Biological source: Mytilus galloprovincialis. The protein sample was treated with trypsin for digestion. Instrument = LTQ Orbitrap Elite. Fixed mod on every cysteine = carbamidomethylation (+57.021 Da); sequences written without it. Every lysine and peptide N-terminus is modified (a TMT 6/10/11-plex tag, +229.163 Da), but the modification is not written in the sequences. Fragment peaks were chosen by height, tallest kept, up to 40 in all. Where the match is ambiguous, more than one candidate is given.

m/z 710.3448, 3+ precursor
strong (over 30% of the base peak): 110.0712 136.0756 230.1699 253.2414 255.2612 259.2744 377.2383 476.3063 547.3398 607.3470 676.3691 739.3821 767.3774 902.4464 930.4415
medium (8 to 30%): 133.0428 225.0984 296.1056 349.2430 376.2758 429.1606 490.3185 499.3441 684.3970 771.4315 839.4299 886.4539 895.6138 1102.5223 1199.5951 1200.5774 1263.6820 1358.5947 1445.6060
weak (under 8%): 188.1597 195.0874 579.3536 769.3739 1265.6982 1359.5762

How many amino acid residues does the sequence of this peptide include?
14 residues long.

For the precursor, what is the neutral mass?
The m/z less the proton mass (1.00728), all multiplied by 3, is 2128.013 Da.

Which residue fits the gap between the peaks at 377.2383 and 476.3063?
Between the peaks lies a gap of 99.0680, matching valine (V), for which the residue mass is 99.0684.

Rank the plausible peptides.
FVMCYPSEDSHGNK
Probability correct: 99%

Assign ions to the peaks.
110.0712 is immonium H, 133.0428 is immonium C(cam), 136.0756 is immonium Y, 195.0874 is int(HG), 225.0984 is int(SH), 230.1699 is intact tag, 349.2430 is a1, 376.2758 is y1, 377.2383 is b1, 429.1606 is int(PSED), 476.3063 is b2, 490.3185 is y2, 547.3398 is y3, 579.3536 is a3, 607.3470 is b3, 684.3970 is y4, 739.3821 is a4, 767.3774 is b4, 771.4315 is y5, 886.4539 is y6, 902.4464 is a5, 930.4415 is b5, 1102.5223 is y8, 1199.5951 is y9, 1358.5947 is b9

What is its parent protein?
Uncharacterized protein (MGAL_10B005637, A0A8B6FYG0), residues 674 to 687.

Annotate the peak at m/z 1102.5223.
Peak at m/z 1102.5223, assigned y8: the last 8 residues (SEDSHGNK), charge 1+.